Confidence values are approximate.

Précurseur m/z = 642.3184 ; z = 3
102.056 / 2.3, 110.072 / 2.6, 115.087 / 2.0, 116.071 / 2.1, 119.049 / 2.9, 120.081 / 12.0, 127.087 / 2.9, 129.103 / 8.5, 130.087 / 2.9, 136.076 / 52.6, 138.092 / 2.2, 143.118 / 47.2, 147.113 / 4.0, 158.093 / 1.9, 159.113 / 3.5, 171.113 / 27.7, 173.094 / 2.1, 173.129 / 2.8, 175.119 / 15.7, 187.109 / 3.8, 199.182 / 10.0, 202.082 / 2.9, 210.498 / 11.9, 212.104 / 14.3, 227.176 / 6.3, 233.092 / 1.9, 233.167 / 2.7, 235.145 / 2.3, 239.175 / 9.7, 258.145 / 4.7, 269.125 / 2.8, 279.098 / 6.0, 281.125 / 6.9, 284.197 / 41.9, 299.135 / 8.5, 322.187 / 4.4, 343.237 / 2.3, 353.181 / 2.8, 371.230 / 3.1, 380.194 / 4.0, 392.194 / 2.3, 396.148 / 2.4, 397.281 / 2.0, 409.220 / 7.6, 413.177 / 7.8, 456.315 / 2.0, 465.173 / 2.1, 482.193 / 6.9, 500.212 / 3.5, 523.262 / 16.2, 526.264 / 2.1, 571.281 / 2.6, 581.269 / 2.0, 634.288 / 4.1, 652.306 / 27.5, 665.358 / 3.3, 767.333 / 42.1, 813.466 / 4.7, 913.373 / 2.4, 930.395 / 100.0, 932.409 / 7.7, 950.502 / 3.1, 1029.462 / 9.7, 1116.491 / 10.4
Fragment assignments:
m/z 175.119: y1
m/z 322.187: y2
m/z 409.220: y3
m/z 523.262: y4
m/z 652.306: y5
m/z 767.333: y6
m/z 930.395: y7
m/z 1029.462: y8
m/z 1116.491: y9
m/z 171.113: b2
m/z 284.197: b3
m/z 397.281: b4
m/z 158.093: y1-NH3
m/z 392.194: y3-NH3
m/z 913.373: y7-NH3
m/z 143.118: a2
m/z 159.113: int(SV-CO)
m/z 187.109: int(SV)
m/z 199.182: int(II-CO)
m/z 202.082: int(NS)
m/z 212.104: int(PN)
m/z 227.176: int(II)
m/z 258.145: int(LSG)
m/z 269.125: int(GPN)
m/z 279.098: int(YD)
m/z 281.125: int(PNS-H2O)
m/z 299.135: int(PNS)
m/z 371.230: int(ILSG)
m/z 102.056: imm. E
m/z 120.081: imm. F
m/z 136.076: imm. Y
Possible peptides:
- GIILSGGPNSVYDENSFR	0.99
Chemical formula: C84H129N23O29; Calculated mass: 1923.9327 Da; Mass error: +0.4 ppm; Matched intensity: 80%; Backbone bonds with an ion: 12 of 17; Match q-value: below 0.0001; Protein's organism: Bacillus subtilis; Order not shown by the fragments: G1-I2, S5-N9

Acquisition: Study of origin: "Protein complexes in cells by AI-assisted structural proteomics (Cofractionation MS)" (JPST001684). Taxonomy: Bacillus subtilis subsp. subtilis str. 168. The sample: strain: 168. Proteins were cut into peptides with trypsin. Analysis was carried out on Q Exactive.